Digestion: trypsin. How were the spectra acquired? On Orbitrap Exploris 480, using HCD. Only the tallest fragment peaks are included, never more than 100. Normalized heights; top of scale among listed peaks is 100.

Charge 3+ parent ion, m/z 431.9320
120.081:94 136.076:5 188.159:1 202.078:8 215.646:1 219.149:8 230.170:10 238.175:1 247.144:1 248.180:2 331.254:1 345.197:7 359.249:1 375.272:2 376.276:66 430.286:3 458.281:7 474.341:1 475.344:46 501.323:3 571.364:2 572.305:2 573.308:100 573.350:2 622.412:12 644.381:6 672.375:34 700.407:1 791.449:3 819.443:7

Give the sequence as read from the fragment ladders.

For the precursor at m/z 431.9320 in charge state 3+, the neutral mass is 1292.774 Da.

y ladder from the C-terminus, baseline water + proton = 19.018:
y1 376.276: +357.258 = K(+229.16)
y2 475.344: +99.068 = V
y3 622.412: +147.068 = F
From the final y ion to the whole peptide (MH+): 671.37 = residues not identified by this step

Start at 1.007 (a proton) and follow the b series from the N-terminus:
b1 345.197: +344.190 = D with the terminal +229.16
b2 458.281: +113.084 = L/I
b3 573.308: +115.027 = D
b4 672.375: +99.067 = V
b5 819.443: +147.068 = F
Subtracting water and the last b ion from MH+: 456.33 = maybe K(+229.16) + V; order not shown

The matched peptide reads [TMT6plex]-DIDVFVK[TMT6plex] and has a calculated mass of 1292.775 Da. The masses do not tell L from I, so that choice is not read from the ladders.

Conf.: high, 98%
Fragment assignments:
mz,ion
376.276,y1+
475.344,y2+
238.175,y2++
622.412,y3+
345.197,b1+
458.281,b2+
573.308,b3+
672.375,b4+
819.443,b5+
359.249,y1-NH3+
430.286,a2+
644.381,a4+
791.449,a5+
219.149,internal-VF-CO
247.144,internal-VF
120.081,immonium F
230.170,intact tag